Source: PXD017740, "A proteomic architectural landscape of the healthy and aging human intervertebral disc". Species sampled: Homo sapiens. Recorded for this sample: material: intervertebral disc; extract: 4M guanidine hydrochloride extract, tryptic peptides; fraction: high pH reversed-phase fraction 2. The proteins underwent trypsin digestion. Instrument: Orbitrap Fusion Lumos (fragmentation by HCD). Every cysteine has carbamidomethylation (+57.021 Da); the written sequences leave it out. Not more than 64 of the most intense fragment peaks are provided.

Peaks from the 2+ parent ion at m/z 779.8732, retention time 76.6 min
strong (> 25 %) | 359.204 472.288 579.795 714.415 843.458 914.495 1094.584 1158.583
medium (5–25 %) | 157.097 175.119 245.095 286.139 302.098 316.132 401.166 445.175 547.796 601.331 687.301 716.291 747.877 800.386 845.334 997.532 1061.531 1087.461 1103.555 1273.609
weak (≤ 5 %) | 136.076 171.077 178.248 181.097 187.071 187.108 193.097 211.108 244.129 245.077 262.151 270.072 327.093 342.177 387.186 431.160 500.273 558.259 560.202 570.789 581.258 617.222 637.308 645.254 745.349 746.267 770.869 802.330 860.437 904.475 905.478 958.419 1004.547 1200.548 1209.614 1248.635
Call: VGEDPM[+15.9949]AELEIPSR (confident)
Chemical formula: C65H107N17O25S
Precursor mass error: -1.7 ppm
Explained intensity: 88%
Protein: Cartilage intermediate layer protein 1 (CILP, O75339)
Taxon: Homo sapiens
Measured neutral mass: 1557.732 Da
Residues the ladder does not order: V1-G2
Ions assigned:
ion	m/z
b2	157.097
y1	175.119
internal GE	187.071
internal ED	245.077
internal PM[+15.9949]	245.095
y2	262.151
b3	286.139
internal GED	302.098
internal PM[+15.9949]A	316.132
y3-NH3	342.177
y3	359.204
b4	401.166
internal DPM[+15.9949]A	431.160
internal PM[+15.9949]AE	445.175
y4	472.288
y10-CH4SO++	547.796
internal PM[+15.9949]AEL	558.259
y10-H2O++	570.789
y10++	579.795
b6-CH4SO	581.258
y5	601.331
y11++	637.308
b6	645.254
internal PM[+15.9949]AELE	687.301
y6	714.415
b7	716.291
p-CH4SO++	747.877
p-H2O++	770.869
y7	843.458
b8	845.334
y8	914.495
b9	958.419
y9-CH4SO	997.532
y9	1061.531
b10	1087.461
y10-CH4SO	1094.584
y10	1158.583
b11	1200.548
y11-CH4SO	1209.614
y11	1273.609